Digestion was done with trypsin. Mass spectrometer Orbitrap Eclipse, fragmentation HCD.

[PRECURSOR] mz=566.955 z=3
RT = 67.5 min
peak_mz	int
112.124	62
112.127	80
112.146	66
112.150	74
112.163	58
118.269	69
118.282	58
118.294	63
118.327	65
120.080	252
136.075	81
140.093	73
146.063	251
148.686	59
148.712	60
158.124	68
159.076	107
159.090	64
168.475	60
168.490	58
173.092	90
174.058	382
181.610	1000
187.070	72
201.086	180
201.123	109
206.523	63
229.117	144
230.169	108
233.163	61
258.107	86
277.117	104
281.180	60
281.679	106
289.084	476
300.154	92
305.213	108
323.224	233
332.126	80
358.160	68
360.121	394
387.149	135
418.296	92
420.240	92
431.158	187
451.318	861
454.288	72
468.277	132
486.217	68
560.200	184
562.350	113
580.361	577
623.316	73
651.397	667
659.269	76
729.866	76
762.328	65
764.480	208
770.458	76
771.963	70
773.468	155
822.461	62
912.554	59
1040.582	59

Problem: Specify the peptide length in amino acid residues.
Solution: A total of 12 residues.

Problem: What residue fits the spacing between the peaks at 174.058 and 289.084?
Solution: Delta = 115.026; match: aspartate (D) (residue mass 115.027).

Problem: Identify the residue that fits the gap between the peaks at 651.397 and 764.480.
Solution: gap=113.083; residue=leucine or isoleucine (L/I); residue mass=113.084

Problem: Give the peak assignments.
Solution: 451.318 is y1+, 651.397 is y3+, 580.361 is y2+, 289.084 is b2+, 360.121 is b3+, 174.058 is b1+, 120.080 is imm(F), 146.063 is a1+, 764.480 is y4+, 431.158 is b4+, 560.200 is b5+, 201.086 is int. AE, 229.117 is int. EV, 387.149 is int. DAAE, 562.350 is y2-H2O+, 201.123 is int. EV-CO, 305.213 is whole tag, 159.076 is int. DA-CO, 281.679 is y2-H2O++, 277.117 is int. EF, 300.154 is int. AEV, 173.092 is int. AE-CO, 258.107 is int. DAA, 332.126 is a3+, 659.269 is b6+, 187.070 is int. DA, 358.160 is int. EVE, 1040.582 is y6+

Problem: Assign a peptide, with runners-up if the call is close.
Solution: (ac)-MDAAEVEFLAEK(tmtpro) (secure)

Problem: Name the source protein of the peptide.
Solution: DNA replication complex GINS protein PSF2 (GINS2, Q9Y248), residues 1 to 12.